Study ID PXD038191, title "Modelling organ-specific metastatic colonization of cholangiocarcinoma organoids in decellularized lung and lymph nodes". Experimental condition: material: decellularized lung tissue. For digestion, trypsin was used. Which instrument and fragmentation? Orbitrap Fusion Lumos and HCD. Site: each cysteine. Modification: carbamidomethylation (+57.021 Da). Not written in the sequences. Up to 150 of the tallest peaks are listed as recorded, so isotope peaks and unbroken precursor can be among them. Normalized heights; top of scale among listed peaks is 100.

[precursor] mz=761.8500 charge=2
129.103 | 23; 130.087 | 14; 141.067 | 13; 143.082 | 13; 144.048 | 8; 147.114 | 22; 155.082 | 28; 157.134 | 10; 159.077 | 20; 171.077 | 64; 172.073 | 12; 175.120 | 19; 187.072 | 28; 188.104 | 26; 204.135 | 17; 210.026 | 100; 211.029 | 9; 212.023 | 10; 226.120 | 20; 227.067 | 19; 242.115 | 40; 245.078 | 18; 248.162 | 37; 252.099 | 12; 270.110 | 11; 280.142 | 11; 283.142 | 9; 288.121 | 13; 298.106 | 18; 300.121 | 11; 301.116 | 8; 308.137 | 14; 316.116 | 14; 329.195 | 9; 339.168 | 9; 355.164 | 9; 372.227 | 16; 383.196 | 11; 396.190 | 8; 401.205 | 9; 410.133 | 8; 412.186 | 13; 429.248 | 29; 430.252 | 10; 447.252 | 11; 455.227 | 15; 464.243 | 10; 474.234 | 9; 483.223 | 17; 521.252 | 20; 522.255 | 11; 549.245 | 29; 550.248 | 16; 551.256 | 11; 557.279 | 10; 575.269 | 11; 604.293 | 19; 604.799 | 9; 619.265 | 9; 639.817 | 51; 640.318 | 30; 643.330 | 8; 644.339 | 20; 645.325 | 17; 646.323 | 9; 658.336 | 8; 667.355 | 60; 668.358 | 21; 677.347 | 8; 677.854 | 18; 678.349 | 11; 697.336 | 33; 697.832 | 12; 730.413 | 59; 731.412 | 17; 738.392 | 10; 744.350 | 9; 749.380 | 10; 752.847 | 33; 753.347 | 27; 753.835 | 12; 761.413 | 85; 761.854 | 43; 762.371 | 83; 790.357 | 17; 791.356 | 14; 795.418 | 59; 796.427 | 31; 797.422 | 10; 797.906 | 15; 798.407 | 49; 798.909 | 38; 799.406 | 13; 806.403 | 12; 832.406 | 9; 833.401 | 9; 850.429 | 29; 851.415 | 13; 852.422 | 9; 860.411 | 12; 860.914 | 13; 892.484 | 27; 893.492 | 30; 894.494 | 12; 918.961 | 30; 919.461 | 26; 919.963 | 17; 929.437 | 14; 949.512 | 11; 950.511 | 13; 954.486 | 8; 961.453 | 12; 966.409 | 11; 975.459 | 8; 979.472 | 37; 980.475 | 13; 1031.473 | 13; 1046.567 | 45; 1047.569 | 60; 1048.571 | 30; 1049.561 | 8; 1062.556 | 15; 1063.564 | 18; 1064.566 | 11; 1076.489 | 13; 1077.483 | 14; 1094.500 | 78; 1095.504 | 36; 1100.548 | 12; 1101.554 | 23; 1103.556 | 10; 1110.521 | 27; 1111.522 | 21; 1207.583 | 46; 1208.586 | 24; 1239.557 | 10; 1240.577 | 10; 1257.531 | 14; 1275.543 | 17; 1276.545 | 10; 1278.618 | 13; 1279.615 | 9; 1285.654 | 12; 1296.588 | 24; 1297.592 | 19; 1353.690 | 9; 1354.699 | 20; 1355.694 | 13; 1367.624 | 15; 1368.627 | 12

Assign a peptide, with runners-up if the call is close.
* EDALN[Deamidated]ETRESETK (99%)

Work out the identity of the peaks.
- y1-H2O, 129.103
- y1-NH3, 130.087
- y1, 147.114
- b2-H2O, 227.067
- b2, 245.078
- y2, 248.162
- a3, 288.121
- b3-H2O, 298.106
- b3, 316.116
- y4, 464.243
- internal TRES, 474.234
- y5-H2O, 575.269
- y10++, 604.293
- y10++ isotope, 604.799
- y11++, 639.817
- y11++ isotope, 640.318
- y12++, 697.336
- y12++ isotope, 697.832
- y6, 749.380
- prec-H2O++, 752.847
- prec-H2O++ isotope, 753.347
- prec++, 761.854
- y7, 850.429
- y8-H2O, 961.453
- y8, 979.472
- y8 isotope, 980.475
- y9-H2O, 1076.489
- y9-NH3, 1077.483
- y9, 1094.500
- y9 isotope, 1095.504
- y10, 1207.583
- y10 isotope, 1208.586
- b11-H2O, 1257.531
- b11, 1275.543
- b11 isotope, 1276.545
- y11, 1278.618
- y11 isotope, 1279.615

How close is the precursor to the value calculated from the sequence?
Theoretical m/z 761.8470; mass error +3.9 ppm.